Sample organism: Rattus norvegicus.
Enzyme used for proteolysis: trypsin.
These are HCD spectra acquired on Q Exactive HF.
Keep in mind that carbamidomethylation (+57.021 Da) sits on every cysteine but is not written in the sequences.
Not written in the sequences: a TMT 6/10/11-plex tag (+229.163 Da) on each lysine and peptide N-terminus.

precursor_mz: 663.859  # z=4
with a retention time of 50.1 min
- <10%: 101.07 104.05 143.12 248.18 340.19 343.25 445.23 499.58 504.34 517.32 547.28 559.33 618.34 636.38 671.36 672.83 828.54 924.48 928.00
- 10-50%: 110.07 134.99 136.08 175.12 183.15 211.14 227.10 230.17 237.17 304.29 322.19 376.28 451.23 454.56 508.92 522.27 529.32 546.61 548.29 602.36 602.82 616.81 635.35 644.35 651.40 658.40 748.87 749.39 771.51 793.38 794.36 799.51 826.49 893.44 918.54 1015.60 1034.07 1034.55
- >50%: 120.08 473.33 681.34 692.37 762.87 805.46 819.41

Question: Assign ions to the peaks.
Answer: y1 (175.12), y2 (322.19), y3 (451.23), y4 (522.27), y5 (635.35), y6 (692.37), y7 (805.46), y8 (918.54), y9 (1015.60), b1 (343.25), b3 (529.32), b4 (644.35), b9++ (616.81), b10++ (681.34), b10+++ (454.56), b11++ (762.87), b11+++ (508.92), b12++ (819.41), b12+++ (546.61), b14++ (924.48), y16-NH3++ (928.00), b10-NH3++ (672.83), internal LP-CO (183.15), internal LP (211.14), H immonium (110.07), F immonium (120.08), Y immonium (136.08), cleaved tag (230.17)

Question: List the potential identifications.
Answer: IAN[Deamidated]DHSLNHEYLPILGLAEFR
Confidence in the match: 0.98

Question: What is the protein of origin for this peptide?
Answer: Aspartate aminotransferase, cytoplasmic (Got1, P13221), residues 61 to 81.

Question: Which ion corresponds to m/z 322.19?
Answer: At m/z 322.19 the ion is y2, which denotes the last 2 residues (FR), charge 1+.

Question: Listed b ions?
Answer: b1, b3, b4, b9, b10, b11, b12 and b14.